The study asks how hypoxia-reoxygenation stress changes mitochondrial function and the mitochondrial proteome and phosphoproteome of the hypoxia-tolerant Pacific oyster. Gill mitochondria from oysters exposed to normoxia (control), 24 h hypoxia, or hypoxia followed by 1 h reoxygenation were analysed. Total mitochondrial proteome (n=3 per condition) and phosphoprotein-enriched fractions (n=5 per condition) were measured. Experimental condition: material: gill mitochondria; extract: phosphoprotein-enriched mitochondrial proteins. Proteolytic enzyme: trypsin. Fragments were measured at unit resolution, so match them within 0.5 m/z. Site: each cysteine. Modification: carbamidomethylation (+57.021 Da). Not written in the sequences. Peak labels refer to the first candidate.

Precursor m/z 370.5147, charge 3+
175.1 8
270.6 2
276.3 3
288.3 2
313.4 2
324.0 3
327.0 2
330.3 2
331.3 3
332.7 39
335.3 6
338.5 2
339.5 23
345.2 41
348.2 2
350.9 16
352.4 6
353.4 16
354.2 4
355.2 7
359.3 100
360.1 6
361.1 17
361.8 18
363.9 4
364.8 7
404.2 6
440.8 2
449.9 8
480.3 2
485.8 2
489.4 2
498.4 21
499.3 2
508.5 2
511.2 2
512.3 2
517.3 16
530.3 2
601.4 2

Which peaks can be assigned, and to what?
- y(1) +R, 175.1
- y(2) +T, 276.3
- y(3) +Q, 404.2
- y(4) +L, 517.3
- y(5)^2 +E, 324.0
- y(7)^2 +DH, 449.9
- y(8)^2 +P, 498.4
- y(8)^3, 332.7

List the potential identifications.
1. NPDHELQTR (prob. 0.99)

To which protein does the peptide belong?
Neutral alpha-glucosidase AB (CGI_10028648, K1RB91), residues 645 to 653 (not unique: other genes encoding it, 1).